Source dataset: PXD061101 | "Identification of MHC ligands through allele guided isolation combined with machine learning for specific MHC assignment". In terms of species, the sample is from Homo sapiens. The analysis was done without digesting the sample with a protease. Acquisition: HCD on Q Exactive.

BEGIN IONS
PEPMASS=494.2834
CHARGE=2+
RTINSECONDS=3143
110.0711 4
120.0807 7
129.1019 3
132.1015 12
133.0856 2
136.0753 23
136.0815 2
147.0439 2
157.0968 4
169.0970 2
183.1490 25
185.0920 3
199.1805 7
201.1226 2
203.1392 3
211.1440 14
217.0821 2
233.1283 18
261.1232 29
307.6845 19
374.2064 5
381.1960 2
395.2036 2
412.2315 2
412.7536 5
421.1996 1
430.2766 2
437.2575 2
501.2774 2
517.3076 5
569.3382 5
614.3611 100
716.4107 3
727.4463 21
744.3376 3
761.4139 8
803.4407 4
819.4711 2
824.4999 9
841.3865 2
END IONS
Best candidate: YPLPSARAL
Estimated confidence: 99%
Mods: none; Monoisotopic mass: 986.5549 Da; Error: -2.7 ppm; Matched intensity: 82%; Bonds covered: 7 of 8; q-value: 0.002; Protein: DnaJ homolog subfamily B member 14 (DNAJB14, Q8TBM8); Location: 38-46; Organism: Homo sapiens; Precursor neutral mass: 986.552 Da; Residues the ladder does not order: A6-R7
Interpreted peaks: 132.1015 y1 +L, 203.1392 y2 +A, 430.2766 y4 +AR, 517.3076 y5 +S, 614.3611 y6 +P, 307.6845 y6++, 727.4463 y7 +L, 824.4999 y8 +P, 412.7536 y8++, 261.1232 b2 +YP, 374.2064 b3 +L, 233.1283 a2, 157.0968 internal PS-CO, 183.1490 internal PL-CO, 185.0920 internal PS, 211.1440 internal PL, 412.2315 internal PSAR, 136.0753 Imm-Y